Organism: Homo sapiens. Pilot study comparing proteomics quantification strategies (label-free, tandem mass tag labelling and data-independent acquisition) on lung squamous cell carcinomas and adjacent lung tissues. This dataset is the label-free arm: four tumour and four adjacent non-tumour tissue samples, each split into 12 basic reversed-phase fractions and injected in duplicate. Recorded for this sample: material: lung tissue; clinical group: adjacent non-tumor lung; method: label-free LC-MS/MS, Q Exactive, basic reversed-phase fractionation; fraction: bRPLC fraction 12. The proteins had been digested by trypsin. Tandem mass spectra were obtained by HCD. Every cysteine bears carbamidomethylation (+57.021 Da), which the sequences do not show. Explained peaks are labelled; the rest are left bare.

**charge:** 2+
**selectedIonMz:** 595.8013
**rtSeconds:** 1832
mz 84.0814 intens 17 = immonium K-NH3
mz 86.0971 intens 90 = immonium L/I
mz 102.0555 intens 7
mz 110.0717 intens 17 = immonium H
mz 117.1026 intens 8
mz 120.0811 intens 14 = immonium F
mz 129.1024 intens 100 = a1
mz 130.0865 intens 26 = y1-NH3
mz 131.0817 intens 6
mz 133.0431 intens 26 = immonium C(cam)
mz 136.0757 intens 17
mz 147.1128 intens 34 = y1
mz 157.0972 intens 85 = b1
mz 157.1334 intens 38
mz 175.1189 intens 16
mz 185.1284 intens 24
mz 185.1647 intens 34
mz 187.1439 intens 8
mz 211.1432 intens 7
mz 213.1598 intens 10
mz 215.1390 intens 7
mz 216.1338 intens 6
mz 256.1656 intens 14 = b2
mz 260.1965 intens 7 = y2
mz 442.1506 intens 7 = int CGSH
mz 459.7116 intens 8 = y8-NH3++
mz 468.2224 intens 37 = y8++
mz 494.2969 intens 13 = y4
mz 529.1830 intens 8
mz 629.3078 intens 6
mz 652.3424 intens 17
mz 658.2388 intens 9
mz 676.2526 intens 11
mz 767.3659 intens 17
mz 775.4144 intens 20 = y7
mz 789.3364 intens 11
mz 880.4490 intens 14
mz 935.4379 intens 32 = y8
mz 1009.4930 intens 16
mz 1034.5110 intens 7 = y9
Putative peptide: (carb)-LVCGSHSFIK
Confidence: 99%
Other contenders: nothing close
Formula: C52H83N15O15S
Monoisotopic mass: 1189.5914 Da
Error: -2.8 ppm
Matched intensity: 65%
Bonds covered: 6 of 9
Source protein: Myeloid cell nuclear differentiation antigen (MNDA, P41218)
Position in protein: 383-392
Species: Homo sapiens
Measured neutral mass: 1189.588 Da